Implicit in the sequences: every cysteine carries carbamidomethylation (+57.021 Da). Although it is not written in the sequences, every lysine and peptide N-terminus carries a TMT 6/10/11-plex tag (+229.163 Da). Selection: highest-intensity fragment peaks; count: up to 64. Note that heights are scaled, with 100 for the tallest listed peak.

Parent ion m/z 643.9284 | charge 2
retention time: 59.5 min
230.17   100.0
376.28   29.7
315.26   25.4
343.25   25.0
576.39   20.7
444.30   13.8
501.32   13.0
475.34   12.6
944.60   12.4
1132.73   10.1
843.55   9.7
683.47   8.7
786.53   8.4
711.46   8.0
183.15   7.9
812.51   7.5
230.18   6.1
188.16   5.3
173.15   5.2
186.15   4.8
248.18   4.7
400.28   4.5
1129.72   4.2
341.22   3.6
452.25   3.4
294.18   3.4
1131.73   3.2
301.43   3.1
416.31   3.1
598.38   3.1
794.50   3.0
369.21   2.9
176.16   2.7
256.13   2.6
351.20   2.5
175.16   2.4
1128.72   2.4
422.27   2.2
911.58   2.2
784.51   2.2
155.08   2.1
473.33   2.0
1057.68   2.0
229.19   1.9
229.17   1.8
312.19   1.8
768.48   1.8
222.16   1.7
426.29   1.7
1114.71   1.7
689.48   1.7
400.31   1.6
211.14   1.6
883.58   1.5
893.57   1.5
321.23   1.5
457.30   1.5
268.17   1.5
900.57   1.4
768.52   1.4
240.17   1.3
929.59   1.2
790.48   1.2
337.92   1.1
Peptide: ITGPITVK, almost certain, 99%
Molecular formula: C54[13C]8H109N11[15N]2O15
Calculated monoisotopic mass: 1285.8375 Da
Error: +3.7 ppm
Intensity explained: 79%
Bond coverage: 7 of 7
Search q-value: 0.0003
Source protein: Noelin-3 (Olfm3, P63056)
Protein positions: 225-232
Measured neutral mass: 1285.842 Da
Stretches of unproven order: none
Peak identities:
230.17   100.0 <cleaved tag>
376.28   29.7 <y1>
315.26   25.4 <a1>
343.25   25.0 <b1>
576.39   20.7 <y3>
444.30   13.8 <b2>
501.32   13.0 <b3>
475.34   12.6 <y2>
944.60   12.4 <y7>
1132.73   10.1 <?>
843.55   9.7 <y6>
683.47   8.7 <a5>
786.53   8.4 <y5>
711.46   8.0 <b5>
183.15   7.9 <int. PI-CO>
812.51   7.5 <b6>
230.18   6.1 <?>
188.16   5.3 <?>
173.15   5.2 <?>
186.15   4.8 <?>
248.18   4.7 <?>
400.28   4.5 <?>
1129.72   4.2 <?>
341.22   3.6 <?>
452.25   3.4 <?>
294.18   3.4 <int. PIT-H2O>
1131.73   3.2 <?>
301.43   3.1 <?>
416.31   3.1 <a2>
598.38   3.1 <b4>
794.50   3.0 <b6-H2O>
369.21   2.9 <int. TGPI>
176.16   2.7 <?>
256.13   2.6 <int. TGP>
351.20   2.5 <?>
175.16   2.4 <?>
1128.72   2.4 <?>
422.27   2.2 <?>
911.58   2.2 <b7>
784.51   2.2 <a6>
155.08   2.1 <int. GP>
473.33   2.0 <a3>
1057.68   2.0 <?>
229.19   1.9 <?>
229.17   1.8 <?>
312.19   1.8 <int. PIT>
768.48   1.8 <?>
222.16   1.7 <?>
426.29   1.7 <b2-H2O>
1114.71   1.7 <?>
689.48   1.7 <y4>
400.31   1.6 <?>
211.14   1.6 <int. PI>
883.58   1.5 <a7>
893.57   1.5 <b7-H2O>
321.23   1.5 <?>
457.30   1.5 <?>
268.17   1.5 <int. GPI>
900.57   1.4 <?>
768.52   1.4 <y5-H2O>
240.17   1.3 <?>
929.59   1.2 <?>
790.48   1.2 <?>
337.92   1.1 <?>

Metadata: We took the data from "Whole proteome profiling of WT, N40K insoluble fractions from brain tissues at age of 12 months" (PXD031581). Sample: Mus musculus. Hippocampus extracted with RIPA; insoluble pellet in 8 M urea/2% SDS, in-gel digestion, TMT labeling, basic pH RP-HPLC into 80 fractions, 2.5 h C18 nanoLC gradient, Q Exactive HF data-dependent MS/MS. Experimental condition: run type: fraction series; material: hippocampus; time: 12 months of age; extract: RIPA-insoluble fraction (8 M urea, 2% SDS); tmt mix: wild type and N40K transgenic; fraction: 29. enzyme=trypsin. Recorded with HCD fragmentation (instrument: Q Exactive HF).